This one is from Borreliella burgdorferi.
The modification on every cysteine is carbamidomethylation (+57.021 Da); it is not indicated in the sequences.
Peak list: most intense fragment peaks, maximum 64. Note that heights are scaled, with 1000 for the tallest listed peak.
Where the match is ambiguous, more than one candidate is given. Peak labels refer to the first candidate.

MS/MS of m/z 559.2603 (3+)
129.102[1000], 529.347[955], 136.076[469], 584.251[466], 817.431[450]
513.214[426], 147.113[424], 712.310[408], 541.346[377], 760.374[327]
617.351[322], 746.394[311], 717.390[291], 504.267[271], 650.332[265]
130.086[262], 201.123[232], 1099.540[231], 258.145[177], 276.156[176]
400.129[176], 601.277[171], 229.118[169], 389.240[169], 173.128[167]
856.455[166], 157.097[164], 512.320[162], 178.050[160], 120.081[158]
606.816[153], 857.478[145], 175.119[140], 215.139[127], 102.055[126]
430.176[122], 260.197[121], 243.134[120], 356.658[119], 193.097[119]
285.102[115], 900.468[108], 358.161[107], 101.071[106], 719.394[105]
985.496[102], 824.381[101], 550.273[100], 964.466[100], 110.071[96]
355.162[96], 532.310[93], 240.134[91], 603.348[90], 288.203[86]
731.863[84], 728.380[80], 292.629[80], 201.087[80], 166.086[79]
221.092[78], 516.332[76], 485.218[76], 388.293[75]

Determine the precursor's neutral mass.
Neutral mass = 3 × (m/z − 1.00728) = 1674.759 Da.

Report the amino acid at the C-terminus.
Lysine (K)

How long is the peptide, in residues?
Residues: 14.

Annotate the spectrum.
ion	m/z
y1 +K	147.113
y2 +E	276.156
y3 +L	389.240
y4 +D	504.267
y5 +I	617.351
y6 +E	746.394
y7 +A	817.431
y8 +M[+15.9949]	964.466
b2 +M[+15.9949]H	285.102
b3 +D	400.129
b4 +L	513.214
b5 +A	584.251
b5++	292.629
b6 +Q	712.310
b6++	356.658
b7++ +M[+15.9949]	430.176
y1-H2O	129.102
y1-NH3	130.086
y2-H2O	258.145
y6-H2O	728.380
y8-CH4SO	900.468
a4	485.218
internal EID	358.161
Q immonium	101.071
E immonium	102.055
H immonium	110.071

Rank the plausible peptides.
M[+15.9949]HDLAQM[+15.9949]AEIDLEK
Assignment confidence: secure